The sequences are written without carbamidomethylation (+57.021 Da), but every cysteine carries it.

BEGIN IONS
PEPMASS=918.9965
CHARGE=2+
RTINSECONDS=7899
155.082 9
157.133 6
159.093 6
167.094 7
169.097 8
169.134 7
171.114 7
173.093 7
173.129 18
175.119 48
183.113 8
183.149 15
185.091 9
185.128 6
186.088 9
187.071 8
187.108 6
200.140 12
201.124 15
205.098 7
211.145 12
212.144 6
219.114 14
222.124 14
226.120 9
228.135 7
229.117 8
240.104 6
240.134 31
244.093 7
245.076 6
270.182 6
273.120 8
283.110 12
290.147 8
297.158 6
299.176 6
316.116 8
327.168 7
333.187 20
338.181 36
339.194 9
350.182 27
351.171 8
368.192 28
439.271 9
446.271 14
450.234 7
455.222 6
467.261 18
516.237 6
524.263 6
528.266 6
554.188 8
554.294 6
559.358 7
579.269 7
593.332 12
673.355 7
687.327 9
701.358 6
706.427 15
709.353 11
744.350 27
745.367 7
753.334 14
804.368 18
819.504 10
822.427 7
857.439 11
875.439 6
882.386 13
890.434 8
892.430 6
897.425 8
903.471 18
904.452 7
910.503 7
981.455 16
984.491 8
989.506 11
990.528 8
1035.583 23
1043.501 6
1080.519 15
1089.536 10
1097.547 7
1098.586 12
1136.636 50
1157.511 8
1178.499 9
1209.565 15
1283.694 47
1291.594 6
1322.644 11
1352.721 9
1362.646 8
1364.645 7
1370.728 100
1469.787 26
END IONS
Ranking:
1. (-17.03)-QKQVSFTDTIFIIGTR (prob. 99%)
Mods: cyclisation to pyroglutamate on the N-terminus; Formula: C84H133N21O25; Calculated monoisotopic mass: 1835.9781 Da; Bonds covered: 12 of 15; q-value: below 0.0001; Organism: Cupriavidus metallidurans; Neutral mass: 1835.978 Da
Interpreted peaks: 169.097 = int VS-H2O | 171.114 = int IG | 175.119 = y1 | 187.108 = int VS | 200.140 = int QV-CO | 222.124 = b2-H2O | 228.135 = int QV | 240.134 = b2 | 333.187 = y3 | 350.182 = b3-H2O | 351.171 = b3-NH3 | 368.192 = b3 | 446.271 = y4 | 450.234 = b4-NH3 | 467.261 = b4 | 554.294 = b5 | 559.358 = y5 | 701.358 = b6 | 706.427 = y6 | 819.504 = y7 | 1035.583 = y9 | 1136.636 = y10 | 1283.694 = y11 | 1352.721 = y12-H2O | 1370.728 = y12 | 1469.787 = y13

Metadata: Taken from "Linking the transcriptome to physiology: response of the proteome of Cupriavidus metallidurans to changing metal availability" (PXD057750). Species: Cupriavidus metallidurans CH34. The sample: medium: Tris-buffered mineral salt medium with sodium gluconate. Proteolysis was carried out with trypsin. The fragmentation method was HCD, and the measurements were made on Orbitrap Exploris 480.